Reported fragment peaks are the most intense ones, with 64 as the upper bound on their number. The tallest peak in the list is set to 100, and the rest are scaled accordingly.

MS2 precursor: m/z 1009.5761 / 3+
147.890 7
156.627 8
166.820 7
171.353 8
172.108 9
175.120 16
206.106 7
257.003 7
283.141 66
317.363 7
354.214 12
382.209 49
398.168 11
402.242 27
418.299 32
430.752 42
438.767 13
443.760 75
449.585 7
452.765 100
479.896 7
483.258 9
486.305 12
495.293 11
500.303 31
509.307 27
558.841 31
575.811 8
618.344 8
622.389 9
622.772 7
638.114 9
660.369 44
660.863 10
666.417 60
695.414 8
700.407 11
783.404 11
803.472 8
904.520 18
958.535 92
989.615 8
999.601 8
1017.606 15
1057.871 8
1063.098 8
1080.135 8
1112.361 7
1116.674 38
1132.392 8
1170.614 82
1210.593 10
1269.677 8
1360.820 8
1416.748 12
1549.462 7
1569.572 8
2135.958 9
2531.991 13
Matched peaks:
175.120 y1
660.369 y6
958.535 y9
1170.614 y11
1269.677 y12
1416.748 y13
418.299 b1
666.417 b3
803.472 b4
402.242 b4 2+
904.520 b5
452.765 b5 2+
1017.606 b6
509.307 b6 2+
1116.674 b7
558.841 b7 2+
443.760 b5-H2O 2+
999.601 b6-H2O
500.303 b6-H2O 2+
989.615 a6
283.141 internal PGQ
382.209 internal VPGQ
398.168 internal PDAN
495.293 internal PGQVL
Best candidate: [TMTpro]-LFTHTIVPGQVLFVPDANIPSSTLR
Probability correct: 99%
Elemental formula: C134[13C]7H225N33[15N]2O38
Monoisotopic mass: 3025.6925 Da
Share of listed intensity explained: 72%
Backbone bonds with an ion: 12 of 24
Measured neutral mass: 3025.706 Da
Order not fixed by the main ion series: F2-T3, P8-L12, P15-D16, A17-I19, P20-L24

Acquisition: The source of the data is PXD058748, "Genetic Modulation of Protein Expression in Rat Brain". The sample material stems from Rattus norvegicus. Recorded for this sample: material: whole brain. The proteins were cleaved with trypsin. Instrument: Orbitrap Fusion, HCD.